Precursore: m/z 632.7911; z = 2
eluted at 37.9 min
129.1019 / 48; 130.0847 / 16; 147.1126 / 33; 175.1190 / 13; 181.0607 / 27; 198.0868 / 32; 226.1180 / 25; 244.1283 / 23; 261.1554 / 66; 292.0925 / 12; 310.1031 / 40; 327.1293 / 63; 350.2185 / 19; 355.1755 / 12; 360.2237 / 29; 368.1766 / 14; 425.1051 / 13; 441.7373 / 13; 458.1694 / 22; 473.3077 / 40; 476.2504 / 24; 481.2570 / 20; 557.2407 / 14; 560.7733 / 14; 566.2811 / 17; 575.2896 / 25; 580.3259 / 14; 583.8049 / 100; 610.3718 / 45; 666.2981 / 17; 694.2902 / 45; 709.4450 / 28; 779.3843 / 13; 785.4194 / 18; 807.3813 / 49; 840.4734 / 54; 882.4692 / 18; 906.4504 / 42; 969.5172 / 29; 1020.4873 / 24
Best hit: S[Phospho]QEMVHLVNK
Chance of being right: 99%
Precursor error: -0.5 ppm; Cleavages seen: 7 of 9; Protein: CD44 antigen (CD44, P16070); Taxon: Homo sapiens
What each peak is: 129.10: y1-H2O+; 130.08: y1-NH3+; 147.11: y1+; 198.09: b2-H3PO4+; 244.13: y2-NH3+; 261.16: y2+; 327.13: b3-H3PO4+; 350.22: internal-VHL; 360.22: y3+; 368.18: internal-MVH; 425.11: b3+; 458.17: b4-H3PO4+; 473.31: y4+; 481.26: internal-MVHL; 557.24: b5-H3PO4+; 583.80: precursor-H3PO4++; 610.37: y5+; 694.29: b6-H3PO4+; 807.38: b7-H3PO4+; 840.47: y7+; 906.45: b8-H3PO4+; 969.52: y8+; 1020.49: b9-H3PO4+

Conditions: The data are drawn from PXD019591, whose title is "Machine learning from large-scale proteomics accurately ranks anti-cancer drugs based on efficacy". Biological source: Homo sapiens. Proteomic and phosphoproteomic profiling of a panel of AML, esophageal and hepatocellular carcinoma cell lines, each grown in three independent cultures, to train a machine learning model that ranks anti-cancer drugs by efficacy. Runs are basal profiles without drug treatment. Conditions of this sample: material: cancer cell line. Protein cleavage by trypsin. Instrument for these spectra: Q Exactive Plus.